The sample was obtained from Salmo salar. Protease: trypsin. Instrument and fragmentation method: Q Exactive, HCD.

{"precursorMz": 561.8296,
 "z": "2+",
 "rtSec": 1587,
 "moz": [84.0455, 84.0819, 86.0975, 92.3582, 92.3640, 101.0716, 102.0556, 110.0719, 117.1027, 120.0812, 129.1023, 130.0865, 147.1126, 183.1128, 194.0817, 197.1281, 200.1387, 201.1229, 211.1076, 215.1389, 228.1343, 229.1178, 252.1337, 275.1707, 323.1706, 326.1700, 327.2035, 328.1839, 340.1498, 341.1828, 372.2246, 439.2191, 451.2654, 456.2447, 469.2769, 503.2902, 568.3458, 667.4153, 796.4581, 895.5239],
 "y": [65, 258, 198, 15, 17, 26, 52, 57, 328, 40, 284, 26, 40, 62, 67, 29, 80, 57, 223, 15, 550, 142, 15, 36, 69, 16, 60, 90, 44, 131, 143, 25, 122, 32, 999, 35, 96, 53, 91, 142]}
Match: VQVEVVPPGAK
Confidence in the match: 99%
Could also be: none in contention
Calculated monoisotopic mass: 1121.6445 Da
Bonds covered: 8 of 10
Protein: Calpastatin (cast, A0ABM3DQ87)
Measured neutral mass: 1121.645 Da
Residues the ladder does not order: V1-Q2, G9-A10
Assignments: 84.05 imm. E-H2O; 84.08 imm. K-NH3; 101.07 imm. Q; 102.06 imm. E; 129.10 y1-H2O; 130.09 y1-NH3; 147.11 y1; 197.13 internal VP; 200.14 a2; 201.12 y2-NH3; 211.11 b2-NH3; 228.13 b2; 229.12 internal VE; 252.13 internal PPG; 275.17 y3; 323.17 internal PPGA; 327.20 b3; 328.18 internal VEV; 372.22 y4; 439.22 b4-NH3; 456.24 b4; 469.28 y5; 503.29 y10-H2O²⁺; 568.35 y6; 667.42 y7; 796.46 y8; 895.52 y9